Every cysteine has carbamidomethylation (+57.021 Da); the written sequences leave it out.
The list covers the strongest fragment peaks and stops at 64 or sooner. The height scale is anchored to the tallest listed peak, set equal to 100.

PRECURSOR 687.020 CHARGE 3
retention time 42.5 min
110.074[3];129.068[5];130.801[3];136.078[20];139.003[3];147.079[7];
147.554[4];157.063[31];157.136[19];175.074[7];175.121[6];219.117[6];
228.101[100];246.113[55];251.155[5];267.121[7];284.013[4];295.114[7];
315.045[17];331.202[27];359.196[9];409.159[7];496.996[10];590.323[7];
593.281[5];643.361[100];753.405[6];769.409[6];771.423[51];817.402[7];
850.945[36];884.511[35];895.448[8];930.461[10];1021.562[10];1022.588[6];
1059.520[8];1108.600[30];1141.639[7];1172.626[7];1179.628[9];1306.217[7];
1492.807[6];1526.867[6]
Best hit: SSAIYMNLASHIQPGTVNR - 90%
PTMs: none
Elemental formula: C88H143N27O28S
Calculated monoisotopic mass: 2058.0317 Da
Share of listed intensity explained: 80%
Backbone bonds with an ion: 11 of 18
Measured neutral mass: 2058.038 Da
Order not shown by the fragments: M6-L8, P14-N18
Peak labels:
* 110.074 = Imm-H
* 136.078 = Imm-Y
* 147.079 = a2
* 157.063 = b2-H2O
* 175.074 = b2
* 175.121 = y1
* 228.101 = b3-H2O
* 246.113 = b3
* 251.155 = internal HI
* 267.121 = internal YM-CO
* 295.114 = internal YM
* 331.202 = a4
* 359.196 = b4
* 409.159 = internal YMN
* 590.323 = y11²⁺
* 643.361 = y6
* 753.405 = y7-H2O
* 769.409 = y14²⁺
* 771.423 = y7
* 850.945 = y15²⁺
* 884.511 = y8
* 1021.562 = y9
* 1108.600 = y10
* 1179.628 = y11

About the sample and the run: Organism of origin: Homo sapiens. Fragmentation type: HCD.